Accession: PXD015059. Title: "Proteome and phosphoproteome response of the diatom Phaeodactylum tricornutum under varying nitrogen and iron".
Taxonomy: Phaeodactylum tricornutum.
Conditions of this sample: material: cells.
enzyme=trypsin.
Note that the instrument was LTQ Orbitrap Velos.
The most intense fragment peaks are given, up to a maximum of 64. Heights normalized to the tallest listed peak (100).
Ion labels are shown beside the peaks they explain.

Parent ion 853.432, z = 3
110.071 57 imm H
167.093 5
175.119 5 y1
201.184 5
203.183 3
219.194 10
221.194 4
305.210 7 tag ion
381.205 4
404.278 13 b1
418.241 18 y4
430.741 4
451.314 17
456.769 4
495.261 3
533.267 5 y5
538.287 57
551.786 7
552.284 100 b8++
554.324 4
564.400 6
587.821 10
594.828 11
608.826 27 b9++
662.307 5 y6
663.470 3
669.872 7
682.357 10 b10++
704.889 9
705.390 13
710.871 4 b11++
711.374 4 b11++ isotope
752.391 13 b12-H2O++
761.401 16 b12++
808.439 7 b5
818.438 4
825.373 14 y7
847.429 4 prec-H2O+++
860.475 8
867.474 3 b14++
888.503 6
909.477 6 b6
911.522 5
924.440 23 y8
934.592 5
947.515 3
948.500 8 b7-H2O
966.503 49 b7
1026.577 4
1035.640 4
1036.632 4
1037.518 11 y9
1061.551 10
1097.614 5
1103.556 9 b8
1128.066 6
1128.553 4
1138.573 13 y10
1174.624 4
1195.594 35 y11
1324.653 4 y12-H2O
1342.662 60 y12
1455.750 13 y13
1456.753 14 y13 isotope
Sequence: (itraq8)-VSSTETGHIFGTIVYEDAATR [99%]
Mods: an iTRAQ 8-plex tag on the N-terminus
Elemental formula: C105[13C]7H176N29[15N]O38
Matched intensity: 68%
From protein: Coatomer subunit beta (COPbeta, B7FZV8)
Protein positions: 815-835
Species: Phaeodactylum tricornutum
Observed mass: 2557.274 Da
Residues whose order the peaks leave open: S2-E5, A18-T20